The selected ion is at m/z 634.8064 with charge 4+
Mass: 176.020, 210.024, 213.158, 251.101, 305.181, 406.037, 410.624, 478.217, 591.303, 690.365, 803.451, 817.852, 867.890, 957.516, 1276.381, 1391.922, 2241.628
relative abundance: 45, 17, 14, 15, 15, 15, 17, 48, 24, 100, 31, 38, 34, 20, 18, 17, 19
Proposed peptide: YKPSYTPHVDC(cam)GDNVIVIN(deam)SEK
Assignment confidence: tentative, 55%
Other contenders: none in contention
Neutral mass: 2535.196 Da
Assigned peaks:
internal-VI	213.158
internal-SY	251.101
y4+	478.217
y5+	591.303
y6+	690.365
y7+	803.451
b14++	817.852

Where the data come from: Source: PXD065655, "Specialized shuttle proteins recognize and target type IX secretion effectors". Sampled organism(s): Flavobacterium johnsoniae. Digested with trypsin. The data come from Q Exactive Plus. Fragments with a clear isotope pattern were recalculated as singly charged ions.